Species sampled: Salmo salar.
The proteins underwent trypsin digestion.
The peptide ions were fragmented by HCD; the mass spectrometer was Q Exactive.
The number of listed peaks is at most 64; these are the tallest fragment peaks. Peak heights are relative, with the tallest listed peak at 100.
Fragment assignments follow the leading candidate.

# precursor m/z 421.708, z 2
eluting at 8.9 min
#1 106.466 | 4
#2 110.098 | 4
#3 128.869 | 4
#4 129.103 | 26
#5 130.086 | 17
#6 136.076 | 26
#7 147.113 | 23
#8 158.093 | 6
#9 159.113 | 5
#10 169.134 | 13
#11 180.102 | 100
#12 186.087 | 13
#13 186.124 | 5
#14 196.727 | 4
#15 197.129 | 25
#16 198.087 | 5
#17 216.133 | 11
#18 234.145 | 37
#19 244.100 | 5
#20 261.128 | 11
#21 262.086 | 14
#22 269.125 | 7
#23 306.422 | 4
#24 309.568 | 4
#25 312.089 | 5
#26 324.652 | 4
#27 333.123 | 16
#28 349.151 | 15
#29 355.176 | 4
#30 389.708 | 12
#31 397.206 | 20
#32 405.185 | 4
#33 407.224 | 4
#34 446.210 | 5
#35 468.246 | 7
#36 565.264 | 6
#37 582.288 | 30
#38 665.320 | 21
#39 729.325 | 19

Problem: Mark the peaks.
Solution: 129.103 y1-H2O, 130.086 y1-NH3, 136.076 immonium Y, 147.113 y1, 197.129 b2-CH4SO, 216.133 y2-H2O, 234.145 y2, 261.128 b2, 333.123 int. M[+15.9949]NA, 349.151 int. NAY, 389.708 p-CH4SO++, 397.206 y3, 446.210 b4, 468.246 y4, 565.264 y5-NH3, 582.288 y5, 729.325 y6

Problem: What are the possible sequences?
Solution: LM[+15.9949]NAYSK
Confidence: 99%

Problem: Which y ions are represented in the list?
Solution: y1, y2, y3, y4, y5 and y6.

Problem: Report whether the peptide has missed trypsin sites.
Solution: It has none.

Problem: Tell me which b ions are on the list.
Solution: b2 and b4.

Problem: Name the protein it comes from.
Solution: Apolipoprotein A-II (LOC106605687, A0A1S3RYP1), residues 86 to 92; it is shared, with other genes numbering 1.